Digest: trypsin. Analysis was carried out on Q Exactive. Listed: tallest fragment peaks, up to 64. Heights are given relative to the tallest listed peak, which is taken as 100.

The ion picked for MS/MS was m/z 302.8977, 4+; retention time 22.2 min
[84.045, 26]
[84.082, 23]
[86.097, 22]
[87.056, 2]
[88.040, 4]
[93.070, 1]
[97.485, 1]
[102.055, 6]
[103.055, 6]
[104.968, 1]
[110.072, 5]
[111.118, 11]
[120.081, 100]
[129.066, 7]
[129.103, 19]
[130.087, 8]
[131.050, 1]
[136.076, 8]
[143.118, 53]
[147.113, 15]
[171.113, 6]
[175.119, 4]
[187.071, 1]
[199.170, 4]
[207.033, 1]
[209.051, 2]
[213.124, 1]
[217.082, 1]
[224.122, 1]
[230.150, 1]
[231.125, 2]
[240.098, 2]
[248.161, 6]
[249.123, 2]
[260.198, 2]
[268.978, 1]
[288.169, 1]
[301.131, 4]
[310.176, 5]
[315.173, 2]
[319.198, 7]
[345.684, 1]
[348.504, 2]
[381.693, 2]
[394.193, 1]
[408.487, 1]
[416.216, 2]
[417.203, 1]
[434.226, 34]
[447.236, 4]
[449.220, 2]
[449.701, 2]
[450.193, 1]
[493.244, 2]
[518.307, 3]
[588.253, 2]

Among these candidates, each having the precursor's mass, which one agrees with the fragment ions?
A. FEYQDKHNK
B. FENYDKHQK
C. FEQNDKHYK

C, namely FEQNDKHYK.

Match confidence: very high, 99%
Assigned peaks: 120.08 (immonium F), 84.05 (immonium E-H2O), 84.08 (immonium K-NH3), 129.10 (y1-H2O), 147.11 (y1), 130.09 (y1-NH3), 136.08 (immonium Y), 102.06 (immonium E), 310.18 (y2), 110.07 (immonium H), 88.04 (immonium D), 447.24 (y3), 87.06 (immonium N), 249.12 (a2), 288.17 (y4^2+), 345.68 (y5^2+), 394.19 (y6-NH3^2+), 224.12 (y3^2+)